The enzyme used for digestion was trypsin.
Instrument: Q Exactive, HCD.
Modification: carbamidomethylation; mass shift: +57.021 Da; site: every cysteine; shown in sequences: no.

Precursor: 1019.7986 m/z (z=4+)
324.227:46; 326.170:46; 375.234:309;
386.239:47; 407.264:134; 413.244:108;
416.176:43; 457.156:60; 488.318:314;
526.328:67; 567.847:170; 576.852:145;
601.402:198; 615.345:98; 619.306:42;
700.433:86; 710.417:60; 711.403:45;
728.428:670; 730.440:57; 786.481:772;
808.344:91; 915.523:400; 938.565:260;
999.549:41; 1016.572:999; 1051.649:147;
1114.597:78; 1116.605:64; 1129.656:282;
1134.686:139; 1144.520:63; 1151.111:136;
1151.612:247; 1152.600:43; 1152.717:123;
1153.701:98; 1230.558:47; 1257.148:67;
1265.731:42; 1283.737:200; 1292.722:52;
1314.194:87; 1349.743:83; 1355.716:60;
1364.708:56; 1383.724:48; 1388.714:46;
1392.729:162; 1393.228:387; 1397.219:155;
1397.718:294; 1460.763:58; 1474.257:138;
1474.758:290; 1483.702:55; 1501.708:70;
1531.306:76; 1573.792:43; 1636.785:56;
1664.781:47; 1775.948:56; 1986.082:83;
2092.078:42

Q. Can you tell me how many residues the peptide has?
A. A total of 37 residues.

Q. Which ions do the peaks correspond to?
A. 1016.57: y9 | 786.48: y7 | 728.43: b7 | 915.52: y8 | 1393.23: b26++ isotope | 488.32: y4 | 375.23: y3 | 1397.72: y25++ isotope | 1474.76: b27++ isotope | 1129.66: y10 | 938.57: b9 | 1151.61: b21++ isotope | 1283.74: b12 | 601.40: y5 | 567.85: b11-H2O++ | 1392.73: b26++ | 1397.22: y25++ | 1051.65: b10 | 576.85: b11++ | 1134.69: b11-H2O | 1474.26: b27++ | 1151.11: b21++ | 413.24: b8++ | 615.35: b6 | 700.43: a7 | 1986.08: y18 | 1349.74: y12 | 1257.15: b23++ | 526.33: b10++ | 457.16: int. PEDD | 710.42: b7-H2O | 1775.95: y16 | 1292.72: y11 | 1383.72: b26-H2O++ | 386.24: b4 | 326.17: int. IPD | 324.23: int. LPI | 1388.71: y25-NH3++ | 711.40: b7-NH3 | 416.18: int. TEGQ | 1265.73: b12-H2O | 999.55: y9-NH3

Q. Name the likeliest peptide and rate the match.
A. KGSITQLPILTMPEDDITHPIPDLTGYITEGQIILSR
Chance of being right: 0.99

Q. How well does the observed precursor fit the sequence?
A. Against the calculated m/z of 1019.7961, the error is +2.5 ppm.

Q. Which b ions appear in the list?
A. b4, b6, b7, b8, b9, b10, b11, b12, b21, b23, b26 and b27.

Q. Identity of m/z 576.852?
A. m/z 576.852 represents b11++, namely the first 11 residues (KGSITQLPILT), charge 2+.